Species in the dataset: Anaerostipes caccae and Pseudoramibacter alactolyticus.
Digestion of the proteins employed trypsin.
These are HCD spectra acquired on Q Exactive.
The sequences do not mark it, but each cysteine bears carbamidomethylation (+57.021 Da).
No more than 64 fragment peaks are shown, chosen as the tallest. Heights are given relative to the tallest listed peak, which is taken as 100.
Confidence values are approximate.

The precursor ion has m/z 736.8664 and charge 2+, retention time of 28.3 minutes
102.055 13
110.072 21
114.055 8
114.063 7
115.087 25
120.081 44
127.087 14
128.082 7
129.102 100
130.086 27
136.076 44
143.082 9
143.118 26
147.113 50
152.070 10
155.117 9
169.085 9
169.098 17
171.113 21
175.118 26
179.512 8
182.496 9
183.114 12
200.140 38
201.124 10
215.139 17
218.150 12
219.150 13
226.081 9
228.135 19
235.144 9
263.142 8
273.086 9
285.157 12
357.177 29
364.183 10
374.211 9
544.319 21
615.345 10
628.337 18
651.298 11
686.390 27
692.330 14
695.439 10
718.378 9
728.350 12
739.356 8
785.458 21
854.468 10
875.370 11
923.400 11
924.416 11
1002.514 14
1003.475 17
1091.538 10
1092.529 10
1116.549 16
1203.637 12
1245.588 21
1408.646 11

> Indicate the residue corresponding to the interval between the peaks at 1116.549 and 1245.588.
The difference is 129.039, which corresponds to glutamate (E), residue mass 129.043.

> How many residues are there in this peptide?
A total of 12 residues.

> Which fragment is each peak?
147.113 -> y1 +K; 875.370 -> y7; 1003.475 -> y8 +K; 1116.549 -> y9 +L; 1245.588 -> y10 +E; 228.135 -> b2 +NI; 357.177 -> b3 +E; 1092.529 -> b9; 129.102 -> y1-18; 130.086 -> y1-17; 364.183 -> y3-17; 200.140 -> a2; 728.350 -> parent-17(2+); 102.055 -> Imm-E; 120.081 -> Imm-F; 136.076 -> Imm-Y

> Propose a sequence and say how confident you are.
NIELKESYDSFK
Estimated probability: 0.99

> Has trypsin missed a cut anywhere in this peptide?
The peptide has 1, after K5.